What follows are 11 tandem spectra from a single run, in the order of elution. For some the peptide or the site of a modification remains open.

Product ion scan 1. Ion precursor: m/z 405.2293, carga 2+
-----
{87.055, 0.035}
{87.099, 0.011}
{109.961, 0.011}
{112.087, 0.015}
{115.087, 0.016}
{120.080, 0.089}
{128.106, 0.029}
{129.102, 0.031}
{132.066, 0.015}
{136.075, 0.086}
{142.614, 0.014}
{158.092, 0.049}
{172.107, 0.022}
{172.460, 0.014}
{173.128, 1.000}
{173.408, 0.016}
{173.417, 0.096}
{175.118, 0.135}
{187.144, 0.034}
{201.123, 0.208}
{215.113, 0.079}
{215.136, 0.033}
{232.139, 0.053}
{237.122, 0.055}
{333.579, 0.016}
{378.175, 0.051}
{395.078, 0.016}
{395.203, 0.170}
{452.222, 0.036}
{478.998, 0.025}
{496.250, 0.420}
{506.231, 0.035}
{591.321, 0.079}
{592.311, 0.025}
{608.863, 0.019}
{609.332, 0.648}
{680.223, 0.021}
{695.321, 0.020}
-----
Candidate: SLLTYGR
How sure: almost certain, 99%
Also possible: n/a
Mods: none
Formula: C36H60N10O11
Share of listed intensity explained: 83%
Bonds covered: 5 of 6
Matched peaks: 112.087 (imm(R-17)), 136.075 (imm(Y)), 158.092 (y1-17), 173.128 (a2), 175.118 (y1), 187.144 (internal LT-28), 201.123 (b2), 215.113 (y2-17), 215.136 (internal LT), 232.139 (y2), 378.175 (y3-17), 395.203 (y3), 496.250 (y4), 591.321 (y5-18), 592.311 (y5-17), 609.332 (y5)

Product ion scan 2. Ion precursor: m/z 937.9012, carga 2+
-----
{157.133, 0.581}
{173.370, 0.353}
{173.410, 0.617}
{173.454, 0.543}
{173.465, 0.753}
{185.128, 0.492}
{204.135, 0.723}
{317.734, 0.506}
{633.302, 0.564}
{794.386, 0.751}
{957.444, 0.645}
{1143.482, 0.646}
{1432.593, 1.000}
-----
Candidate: IAEESDSGEYSC[+58.0055]TAGIGK
How sure: highly likely, 90%
Also possible: n/a
Matched peaks: 157.133 (a2), 185.128 (b2), 204.135 (y2), 794.386 (y8), 957.444 (y9), 1143.482 (y11), 1432.593 (y14)

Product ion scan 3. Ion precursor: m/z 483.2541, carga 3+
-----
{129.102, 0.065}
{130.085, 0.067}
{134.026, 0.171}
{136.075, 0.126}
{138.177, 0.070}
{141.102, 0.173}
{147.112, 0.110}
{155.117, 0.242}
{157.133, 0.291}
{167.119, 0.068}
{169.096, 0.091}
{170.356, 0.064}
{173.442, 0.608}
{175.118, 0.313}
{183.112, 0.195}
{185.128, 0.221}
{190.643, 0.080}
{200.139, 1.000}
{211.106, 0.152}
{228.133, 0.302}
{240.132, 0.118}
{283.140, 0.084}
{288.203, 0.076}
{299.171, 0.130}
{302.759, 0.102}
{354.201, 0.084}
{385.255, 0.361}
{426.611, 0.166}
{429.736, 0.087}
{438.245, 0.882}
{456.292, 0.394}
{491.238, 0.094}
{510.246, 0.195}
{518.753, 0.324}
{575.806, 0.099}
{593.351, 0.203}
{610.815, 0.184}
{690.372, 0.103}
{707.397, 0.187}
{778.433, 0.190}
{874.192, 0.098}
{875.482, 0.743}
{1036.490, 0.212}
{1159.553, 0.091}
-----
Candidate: NLALC[+58.0055]PANHAPLR
How sure: highly likely, 90%
Also possible: n/a
Matched peaks: 141.102 (internal PA-28), 157.133 (internal LA-28), 169.096 (internal PA), 175.118 (y1), 185.128 (internal LA), 200.139 (a2), 211.106 (b2-17), 228.133 (b2), 283.140 (internal PAN), 288.203 (y2), 299.171 (b3), 354.201 (y6(2+)), 385.255 (y3), 429.736 (y8-17(2+)), 438.245 (y8(2+)), 456.292 (y4), 491.238 (internal PANHA), 510.246 (y9-17(2+)), 518.753 (y9(2+)), 593.351 (y5), 610.815 (y11(2+)), 690.372 (y6-17), 707.397 (y6), 778.433 (y7), 875.482 (y8), 1036.490 (y9)

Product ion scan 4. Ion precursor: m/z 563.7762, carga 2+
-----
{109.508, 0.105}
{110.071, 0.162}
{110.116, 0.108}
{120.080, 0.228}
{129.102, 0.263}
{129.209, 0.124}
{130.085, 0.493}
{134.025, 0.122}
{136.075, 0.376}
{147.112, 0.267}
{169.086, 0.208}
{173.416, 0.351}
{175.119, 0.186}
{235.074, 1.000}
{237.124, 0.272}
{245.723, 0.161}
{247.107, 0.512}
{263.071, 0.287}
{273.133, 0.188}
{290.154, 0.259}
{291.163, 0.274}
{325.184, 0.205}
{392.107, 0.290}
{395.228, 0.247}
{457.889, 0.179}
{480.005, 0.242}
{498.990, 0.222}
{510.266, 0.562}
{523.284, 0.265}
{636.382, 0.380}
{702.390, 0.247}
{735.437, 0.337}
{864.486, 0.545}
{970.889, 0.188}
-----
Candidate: TC[+58.0055]EVLQTFK
How sure: highly likely, 90%
Also possible: n/a
Matched peaks: 120.080 (imm(F)), 129.102 (y1-18), 130.085 (y1-17), 147.112 (y1), 235.074 (a2), 263.071 (b2), 392.107 (b3), 395.228 (y3), 523.284 (y4), 636.382 (y5), 735.437 (y6), 864.486 (y7)

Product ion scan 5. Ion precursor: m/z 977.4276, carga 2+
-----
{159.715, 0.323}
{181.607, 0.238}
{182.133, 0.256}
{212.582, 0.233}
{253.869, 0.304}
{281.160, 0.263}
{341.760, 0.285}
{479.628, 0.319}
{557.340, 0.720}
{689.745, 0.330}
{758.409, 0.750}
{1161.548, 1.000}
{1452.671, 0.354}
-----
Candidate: EDAGEYQC[+58.0055]EISNPVSVR
How sure: highly likely, 90%
Also possible: n/a
Matched peaks: 557.340 (y5), 758.409 (y7), 1161.548 (y10), 1452.671 (y12)

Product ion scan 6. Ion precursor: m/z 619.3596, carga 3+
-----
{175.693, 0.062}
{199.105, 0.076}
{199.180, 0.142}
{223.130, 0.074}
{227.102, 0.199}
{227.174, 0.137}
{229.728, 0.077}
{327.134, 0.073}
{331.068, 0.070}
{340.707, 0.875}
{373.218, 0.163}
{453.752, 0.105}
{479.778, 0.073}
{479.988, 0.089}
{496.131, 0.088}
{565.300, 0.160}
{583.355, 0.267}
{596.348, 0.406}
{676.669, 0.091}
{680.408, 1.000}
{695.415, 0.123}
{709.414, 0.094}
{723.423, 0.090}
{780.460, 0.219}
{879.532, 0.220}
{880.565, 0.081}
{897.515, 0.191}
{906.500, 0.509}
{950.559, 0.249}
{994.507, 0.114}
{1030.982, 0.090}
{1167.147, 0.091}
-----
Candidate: KLPELAAGVAPEPPLPTR
How sure: highly likely, 90%
Also possible: n/a
Mods: none
Formula: C85H142N22O24
Share of listed intensity explained: 62%
Bonds covered: 6 of 17
Matched peaks: 199.105 (internal PT), 227.102 (internal PE), 340.707 (y6(2+)), 373.218 (y3), 453.752 (y8(2+)), 583.355 (y5), 680.408 (y6), 780.460 (b8), 879.532 (b9), 906.500 (y8), 950.559 (b10)

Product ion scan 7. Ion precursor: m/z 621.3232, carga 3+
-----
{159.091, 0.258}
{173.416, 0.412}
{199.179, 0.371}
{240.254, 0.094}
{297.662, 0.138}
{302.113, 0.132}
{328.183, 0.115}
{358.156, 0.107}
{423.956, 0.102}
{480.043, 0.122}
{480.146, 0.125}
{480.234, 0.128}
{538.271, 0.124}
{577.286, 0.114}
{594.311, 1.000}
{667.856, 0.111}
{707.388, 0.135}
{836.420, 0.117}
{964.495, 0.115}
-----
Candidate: LLWDLEQQELPANHR
How sure: highly likely, 90%
Also possible: n/a
Mods: none
Formula: C83H128N24O25
Share of listed intensity explained: 69%
Bonds covered: 4 of 14
Matched peaks: 159.091 (imm(W)), 199.179 (a2), 297.662 (y5(2+)), 302.113 (internal WD), 480.234 (y4-17), 538.271 (y9-17(2+)), 577.286 (y5-17), 594.311 (y5), 667.856 (y11(2+)), 707.388 (y6), 964.495 (y8)

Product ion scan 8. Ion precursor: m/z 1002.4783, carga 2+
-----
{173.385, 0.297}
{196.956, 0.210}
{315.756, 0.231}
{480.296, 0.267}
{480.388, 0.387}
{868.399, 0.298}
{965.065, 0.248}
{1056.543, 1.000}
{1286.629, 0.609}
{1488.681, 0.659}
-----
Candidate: C[+58.0055]IGAIAMTEPGAGSDLQGVR
How sure: about even, 60%
Also possible: n/a
Matched peaks: 1056.543 (y11), 1286.629 (y13), 1488.681 (y15)

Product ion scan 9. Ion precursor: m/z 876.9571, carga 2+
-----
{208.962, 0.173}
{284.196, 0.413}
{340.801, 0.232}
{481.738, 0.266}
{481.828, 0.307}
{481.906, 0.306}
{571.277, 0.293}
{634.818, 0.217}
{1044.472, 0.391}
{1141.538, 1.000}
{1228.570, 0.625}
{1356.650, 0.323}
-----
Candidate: AVLLQSPPPC[+58.0055]ISQWR
How sure: highly likely, 90%
Also possible: n/a
Matched peaks: 284.196 (b3), 571.277 (y9(2+)), 1141.538 (y9), 1228.570 (y10), 1356.650 (y11)

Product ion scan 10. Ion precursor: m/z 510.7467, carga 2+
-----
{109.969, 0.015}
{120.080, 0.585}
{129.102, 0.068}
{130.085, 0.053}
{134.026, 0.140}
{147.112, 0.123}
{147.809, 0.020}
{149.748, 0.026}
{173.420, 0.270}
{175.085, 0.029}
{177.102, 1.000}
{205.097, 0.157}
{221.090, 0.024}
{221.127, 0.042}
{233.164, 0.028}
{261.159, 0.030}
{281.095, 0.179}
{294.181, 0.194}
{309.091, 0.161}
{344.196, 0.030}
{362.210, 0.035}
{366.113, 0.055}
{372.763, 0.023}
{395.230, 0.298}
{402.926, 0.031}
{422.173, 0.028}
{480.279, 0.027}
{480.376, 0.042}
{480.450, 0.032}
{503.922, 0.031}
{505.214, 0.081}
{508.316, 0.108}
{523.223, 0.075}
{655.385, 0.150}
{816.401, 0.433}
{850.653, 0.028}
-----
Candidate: GFC[+58.0055]FITFK
How sure: highly likely, 90%
Also possible: n/a
Matched peaks: 120.080 (imm(F)), 129.102 (y1-18), 130.085 (y1-17), 147.112 (y1), 177.102 (a2), 205.097 (b2), 233.164 (internal FI-28), 261.159 (internal FI), 281.095 (internal FC[+58.0055]-28), 294.181 (y2), 309.091 (internal FC[+58.0055]), 344.196 (internal FIT-18), 362.210 (internal FIT), 366.113 (b3), 395.230 (y3), 422.173 (internal C[+58.0055]FI), 508.316 (y4), 523.223 (internal C[+58.0055]FIT), 655.385 (y5), 816.401 (y6)

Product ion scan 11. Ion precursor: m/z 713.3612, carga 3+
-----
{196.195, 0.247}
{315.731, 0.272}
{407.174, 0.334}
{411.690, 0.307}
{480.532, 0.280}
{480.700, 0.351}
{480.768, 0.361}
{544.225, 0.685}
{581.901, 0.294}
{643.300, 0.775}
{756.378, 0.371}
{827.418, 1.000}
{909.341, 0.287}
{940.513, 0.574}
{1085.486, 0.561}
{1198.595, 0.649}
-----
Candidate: GELSGHFEDLLLAIVHC[+58.0055]AR
How sure: highly likely, 90%
Also possible: n/a
Matched peaks: 407.174 (y3), 544.225 (y4), 643.300 (y5), 756.378 (y6), 827.418 (y7), 940.513 (y8), 1085.486 (b10), 1198.595 (b11)

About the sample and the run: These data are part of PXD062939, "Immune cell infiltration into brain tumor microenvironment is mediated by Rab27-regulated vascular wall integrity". Organism(s): Mus musculus. Sample details: genotype: Rab27a/b double heterozygous; time: 3 months of age. Enzyme: trypsin. The instrument in this experiment was Orbitrap Fusion.